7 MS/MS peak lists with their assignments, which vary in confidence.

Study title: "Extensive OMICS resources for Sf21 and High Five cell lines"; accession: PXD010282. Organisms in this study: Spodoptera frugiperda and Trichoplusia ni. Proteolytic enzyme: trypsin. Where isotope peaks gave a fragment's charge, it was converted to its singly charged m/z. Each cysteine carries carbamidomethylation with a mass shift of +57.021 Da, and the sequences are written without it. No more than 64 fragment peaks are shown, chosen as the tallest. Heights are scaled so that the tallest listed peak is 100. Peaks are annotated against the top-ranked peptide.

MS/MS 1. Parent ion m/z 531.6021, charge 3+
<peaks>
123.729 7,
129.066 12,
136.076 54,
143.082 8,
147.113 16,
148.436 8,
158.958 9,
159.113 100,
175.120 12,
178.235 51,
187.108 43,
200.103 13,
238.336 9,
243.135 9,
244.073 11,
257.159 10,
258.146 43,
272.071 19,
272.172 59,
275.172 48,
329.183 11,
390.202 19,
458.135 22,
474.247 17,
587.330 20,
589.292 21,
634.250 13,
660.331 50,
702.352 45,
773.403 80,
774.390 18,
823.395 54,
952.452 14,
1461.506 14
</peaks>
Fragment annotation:
* 136.076 = imm. Y
* 143.082 = int(AA)
* 147.113 = y_1+
* 159.113 = a_2+
* 187.108 = b_2+
* 200.103 = int(AQ)
* 243.135 = int(IE)
* 257.159 = y_2-H2O+
* 258.146 = b_3+
* 275.172 = y_2+
* 329.183 = b_4+
* 390.202 = y_3+
* 589.292 = y_5+
* 660.331 = y_6+
* 823.395 = y_7+
Peptide: SVAAAQIEYAAQN[Deamidated]QK (0.98)
PTMs: deamidation on N13
Precursor mass error: +0.2 ppm
Backbone bonds with an ion: 9 of 14
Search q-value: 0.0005
Precursor neutral mass: 1591.784 Da
Stretches of unproven order: S1-V2, A5-E8, A11-Q12

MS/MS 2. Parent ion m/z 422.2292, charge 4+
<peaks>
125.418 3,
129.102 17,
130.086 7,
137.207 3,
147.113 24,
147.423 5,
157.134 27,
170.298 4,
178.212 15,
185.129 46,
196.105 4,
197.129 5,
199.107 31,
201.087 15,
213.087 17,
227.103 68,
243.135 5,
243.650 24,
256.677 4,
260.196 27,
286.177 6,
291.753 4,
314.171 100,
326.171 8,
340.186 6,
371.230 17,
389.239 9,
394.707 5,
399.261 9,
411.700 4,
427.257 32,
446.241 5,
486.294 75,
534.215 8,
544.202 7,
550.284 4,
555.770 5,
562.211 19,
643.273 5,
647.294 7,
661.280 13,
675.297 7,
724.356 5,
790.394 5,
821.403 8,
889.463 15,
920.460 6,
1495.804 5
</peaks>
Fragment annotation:
* 129.102 = y_1-H2O+
* 130.086 = y_1-NH3+
* 147.113 = y_1+
* 157.134 = a_2+
* 185.129 = b_2+
* 197.129 = int(VP)
* 199.107 = int(PE-CO)
* 201.087 = int(AE)
* 227.103 = int(PE)
* 243.135 = int(EL)
* 243.650 = y_4++
* 260.196 = y_2+
* 286.177 = a_3+
* 314.171 = b_3+
* 326.171 = int(PEV)
* 340.186 = int(IPE)
* 371.230 = y_3-H2O+
* 389.239 = y_3+
* 399.261 = a_4+
* 427.257 = b_4+
* 486.294 = y_4+
* 562.211 = int(PEVPD[Cation:Al])
* 661.280 = int(PEVPD[Cation:Al]V)
* 675.297 = int(PD[Cation:Al]VPEL)
* 724.356 = y_6+
* 821.403 = y_7+
* 920.460 = y_8+
Peptide: LAELIPEVPDVPELK, carrying an aluminium ion in place of three protons (+23.958 Da) at an undetermined site (0.90)
Precursor neutral mass: 1684.888 Da

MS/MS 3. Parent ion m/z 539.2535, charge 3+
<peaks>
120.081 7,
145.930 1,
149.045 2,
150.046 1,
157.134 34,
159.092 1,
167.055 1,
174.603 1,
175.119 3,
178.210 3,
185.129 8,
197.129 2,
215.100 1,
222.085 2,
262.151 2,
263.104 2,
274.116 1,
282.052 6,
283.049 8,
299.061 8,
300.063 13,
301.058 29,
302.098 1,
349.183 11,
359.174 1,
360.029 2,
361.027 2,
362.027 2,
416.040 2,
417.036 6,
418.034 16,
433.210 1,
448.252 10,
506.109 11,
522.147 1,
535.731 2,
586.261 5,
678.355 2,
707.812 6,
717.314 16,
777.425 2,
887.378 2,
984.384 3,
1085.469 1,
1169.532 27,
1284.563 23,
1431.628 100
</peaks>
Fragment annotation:
* 120.081 = imm. F
* 157.134 = a_2+
* 159.092 = imm. W
* 175.119 = y_1+
* 185.129 = b_2+
* 262.151 = y_2+
* 263.104 = int(FD)
* 349.183 = y_3+
* 433.210 = int(FDVA)
* 448.252 = y_4+
* 535.731 = y_9++
* 1169.532 = y_10+
* 1284.563 = y_11+
* 1431.628 = y_12+
Peptide: AIFDVANWNDVSSR plus a sodium ion in place of a proton (+21.982 Da), site not determined (0.90)
Precursor neutral mass: 1614.739 Da

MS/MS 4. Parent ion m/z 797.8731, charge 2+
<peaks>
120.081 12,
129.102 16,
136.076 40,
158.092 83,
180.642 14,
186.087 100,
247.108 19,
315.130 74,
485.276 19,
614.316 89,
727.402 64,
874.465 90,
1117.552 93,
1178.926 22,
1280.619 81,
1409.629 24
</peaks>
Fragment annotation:
* 120.081 = imm. F
* 129.102 = y_1-H2O+
* 136.076 = imm. Y
* 158.092 = a_2+
* 186.087 = b_2+
* 315.130 = b_3+
* 485.276 = y_4+
* 614.316 = y_5+
* 727.402 = y_6+
* 874.465 = y_7+
* 1117.552 = y_9+
* 1280.619 = y_10+
Peptide: NAEYDQFLED[Dehydrated]LQK (0.85); something else (0.15)
PTMs: dehydration on D10
Precursor mass error: +0.3 ppm
Backbone bonds with an ion: 7 of 12
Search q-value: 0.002
Precursor neutral mass: 1593.732 Da
Stretches of unproven order: N1-A2, D5-Q6, D10-K13

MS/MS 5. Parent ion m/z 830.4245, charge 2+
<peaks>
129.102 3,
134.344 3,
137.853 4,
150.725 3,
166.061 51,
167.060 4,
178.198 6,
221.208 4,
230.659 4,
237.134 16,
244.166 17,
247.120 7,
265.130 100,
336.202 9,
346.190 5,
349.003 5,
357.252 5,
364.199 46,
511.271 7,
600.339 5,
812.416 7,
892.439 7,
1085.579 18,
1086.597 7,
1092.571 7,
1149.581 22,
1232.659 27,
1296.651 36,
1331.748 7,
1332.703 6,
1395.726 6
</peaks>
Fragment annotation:
* 129.102 = y_1-H2O+
* 166.061 = b_1+
* 237.134 = a_2+
* 247.120 = b_2-H2O+
* 265.130 = b_2+
* 336.202 = a_3+
* 346.190 = b_3-H2O+
* 364.199 = b_3+
* 511.271 = b_4+
* 600.339 = y_6-CH4SO+
* 892.439 = y_8+
* 1085.579 = y_11-CH4SO+
* 1092.571 = y_10+
* 1149.581 = y_11+
* 1232.659 = y_12-CH4SO+
* 1296.651 = y_12+
* 1395.726 = y_13+
Peptide: [Formyl]-HVVFGTVVEGM[Oxidation]DVVK (0.40); something else (0.60)
Precursor neutral mass: 1658.834 Da

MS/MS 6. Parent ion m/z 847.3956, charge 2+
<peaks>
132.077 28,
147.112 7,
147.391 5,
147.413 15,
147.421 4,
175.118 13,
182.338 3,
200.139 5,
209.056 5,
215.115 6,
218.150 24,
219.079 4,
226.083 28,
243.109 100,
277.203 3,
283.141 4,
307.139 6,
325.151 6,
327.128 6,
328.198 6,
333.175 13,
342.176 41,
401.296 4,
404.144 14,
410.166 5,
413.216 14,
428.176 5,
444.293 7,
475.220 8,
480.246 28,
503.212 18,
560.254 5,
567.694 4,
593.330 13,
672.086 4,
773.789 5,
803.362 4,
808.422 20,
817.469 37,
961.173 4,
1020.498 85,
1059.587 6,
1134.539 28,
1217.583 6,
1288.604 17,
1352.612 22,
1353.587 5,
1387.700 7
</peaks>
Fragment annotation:
* 147.112 = y_1+
* 200.139 = y_2-H2O+
* 215.115 = a_2+
* 218.150 = y_2+
* 219.079 = int(AM[Oxidation])
* 226.083 = b_2-NH3+
* 243.109 = b_2+
* 325.151 = b_3-NH3+
* 327.128 = int(NPN[Deamidated])
* 333.175 = y_3+
* 342.176 = b_3+
* 413.216 = b_4+
* 428.176 = int(PN[Deamidated]NT)
* 480.246 = y_4+
* 560.254 = b_5+
* 593.330 = y_5+
* 808.422 = y_7+
* 1020.498 = y_9+
* 1134.539 = y_10+
* 1217.583 = y_11-CH4SO+
* 1352.612 = y_12+
Peptide: NQVAM[Oxidation]NPN[Deamidated]NTIFDAK (0.95)
PTMs: oxidation on M5 and deamidation on N8
Precursor mass error: -0.6 ppm
Backbone bonds with an ion: 11 of 14
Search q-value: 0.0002
Precursor neutral mass: 1692.777 Da
Stretches of unproven order: N1-Q2, P7-N8, N9-T10

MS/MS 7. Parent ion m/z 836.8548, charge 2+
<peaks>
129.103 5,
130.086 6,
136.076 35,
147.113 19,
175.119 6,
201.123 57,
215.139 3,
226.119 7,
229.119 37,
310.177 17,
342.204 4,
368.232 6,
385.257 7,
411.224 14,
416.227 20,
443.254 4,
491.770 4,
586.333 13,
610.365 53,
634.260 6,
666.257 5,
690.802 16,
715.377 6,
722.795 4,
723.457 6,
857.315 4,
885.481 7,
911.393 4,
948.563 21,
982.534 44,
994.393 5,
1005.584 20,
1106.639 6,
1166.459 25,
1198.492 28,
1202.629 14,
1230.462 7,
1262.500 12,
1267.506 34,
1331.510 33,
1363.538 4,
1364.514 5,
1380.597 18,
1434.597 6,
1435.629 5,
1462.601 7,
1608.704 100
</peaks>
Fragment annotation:
* 129.103 = y_1-H2O+
* 130.086 = y_1-NH3+
* 136.076 = imm. Y
* 147.113 = y_1+
* 201.123 = a_2+
* 229.119 = b_2+
* 310.177 = y_2+
* 342.204 = b_3+
* 411.224 = y_3+
* 443.254 = b_4+
* 634.260 = y_11-CH4SO++
* 666.257 = y_11++
* 690.802 = y_12-CH4SO++
* 722.795 = y_12++
* 1166.459 = y_10-CH4SO+
* 1198.492 = b_11-CH4SO+
* 1230.462 = y_10+
* 1262.500 = b_11+
* 1267.506 = y_11-CH4SO+
* 1331.510 = y_11+
* 1363.538 = b_12+
* 1380.597 = y_12-CH4SO+
* 1462.601 = b_13-CH4SO+
Peptide: DIITGDEM[Oxidation]FSDTYK with a sodium ion in place of a proton (+21.982 Da) (unlocalised) (0.40); something else (0.60)
Precursor neutral mass: 1671.695 Da